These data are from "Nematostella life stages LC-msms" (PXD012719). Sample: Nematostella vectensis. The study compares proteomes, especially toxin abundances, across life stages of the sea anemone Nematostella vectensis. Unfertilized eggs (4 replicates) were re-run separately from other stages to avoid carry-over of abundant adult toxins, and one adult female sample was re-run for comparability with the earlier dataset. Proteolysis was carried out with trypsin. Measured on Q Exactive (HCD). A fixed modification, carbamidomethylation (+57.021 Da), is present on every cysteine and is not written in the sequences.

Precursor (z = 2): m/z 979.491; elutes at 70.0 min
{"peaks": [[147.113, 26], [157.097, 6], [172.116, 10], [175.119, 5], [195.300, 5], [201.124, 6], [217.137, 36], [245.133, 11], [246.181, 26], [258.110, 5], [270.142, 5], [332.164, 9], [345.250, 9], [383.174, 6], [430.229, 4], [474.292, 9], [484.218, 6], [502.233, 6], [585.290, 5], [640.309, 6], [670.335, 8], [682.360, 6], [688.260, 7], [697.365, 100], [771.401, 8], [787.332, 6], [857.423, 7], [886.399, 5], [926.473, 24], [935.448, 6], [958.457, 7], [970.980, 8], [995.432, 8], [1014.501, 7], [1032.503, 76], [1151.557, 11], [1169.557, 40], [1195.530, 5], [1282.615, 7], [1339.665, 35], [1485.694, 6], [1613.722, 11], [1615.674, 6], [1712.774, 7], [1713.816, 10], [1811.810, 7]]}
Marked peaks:
- y1 +K, 147.113
- y2 +V, 246.181
- y3 +V, 345.250
- y4 +E, 474.292
- y8, 935.448
- y9 +P, 1032.503
- y10 +H, 1169.557
- y10++, 585.290
- y12 +GI, 1339.665
- y12++, 670.335
- y16++, 857.423
- b2 +ML, 245.133
- b3 +S, 332.164
- b9, 926.473
- b15, 1613.722
- b16 +V, 1712.774
- y9-H2O, 1014.501
- y10-H2O, 1151.557
- b5-H2O, 502.233
- b8-H2O, 771.401
- a2, 217.137
- precursor-NH3++, 970.980
- int(VG), 157.097
- int(LS), 201.124
- int(PTCAEE), 688.260
ID: MLSSTVGIHPTCAEEVVK (prob. 99%)
Molecular formula: C83H140N22O28S2
Monoisotopic mass: 1956.9649 Da
Bonds covered: 10 of 17
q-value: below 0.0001
Order not shown by the fragments: M1-L2, S4-V6, G7-I8, T11-E14